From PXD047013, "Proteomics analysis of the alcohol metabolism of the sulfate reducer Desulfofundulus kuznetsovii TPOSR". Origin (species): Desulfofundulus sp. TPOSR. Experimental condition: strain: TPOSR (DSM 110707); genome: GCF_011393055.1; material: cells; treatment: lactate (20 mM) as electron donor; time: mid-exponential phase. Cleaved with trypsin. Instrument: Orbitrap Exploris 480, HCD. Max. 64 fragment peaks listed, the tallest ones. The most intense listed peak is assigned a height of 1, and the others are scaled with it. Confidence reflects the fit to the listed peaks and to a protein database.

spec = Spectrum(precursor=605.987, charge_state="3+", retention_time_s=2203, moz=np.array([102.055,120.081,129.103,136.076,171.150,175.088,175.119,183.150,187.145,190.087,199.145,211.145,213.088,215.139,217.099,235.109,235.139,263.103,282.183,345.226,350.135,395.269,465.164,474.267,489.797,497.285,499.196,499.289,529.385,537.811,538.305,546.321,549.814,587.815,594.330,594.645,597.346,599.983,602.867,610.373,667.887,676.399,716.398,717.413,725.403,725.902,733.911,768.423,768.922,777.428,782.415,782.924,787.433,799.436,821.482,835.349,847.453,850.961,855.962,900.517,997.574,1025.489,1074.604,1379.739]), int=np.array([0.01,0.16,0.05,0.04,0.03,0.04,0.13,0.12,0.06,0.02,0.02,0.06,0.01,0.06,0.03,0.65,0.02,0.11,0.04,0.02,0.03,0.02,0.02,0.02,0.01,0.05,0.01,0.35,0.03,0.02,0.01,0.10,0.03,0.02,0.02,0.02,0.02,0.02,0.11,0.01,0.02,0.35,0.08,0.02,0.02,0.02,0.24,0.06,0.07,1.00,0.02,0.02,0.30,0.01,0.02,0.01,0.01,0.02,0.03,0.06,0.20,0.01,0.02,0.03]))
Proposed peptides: {"DFSDFINRYELLKR": "99%"}
Molecular formula: C83H126N22O24; Explained intensity: 62%; Bonds covered: 8 of 13; Measured neutral mass: 1814.939 Da; Stretches of unproven order: N7-E10, L11-K13
Identified fragments:
  777.428 y12++
  235.109 a2
  676.399 y10++
  733.911 y11++
  120.081 immonium F
  175.119 y1
  263.103 b2
  602.867 y9++
  546.321 y8++
  768.922 y12-NH3++
  768.423 y12-H2O++
  136.076 immonium Y
  350.135 b3
  529.385 y4
  725.902 y11-NH3++ M+1
  725.403 y11-NH3++
  667.887 y10-NH3++
  537.811 y8-NH3++
  599.983 p-H2O+++
  850.961 y13++
  1074.604 y8-NH3
  465.164 b4
  102.055 immonium E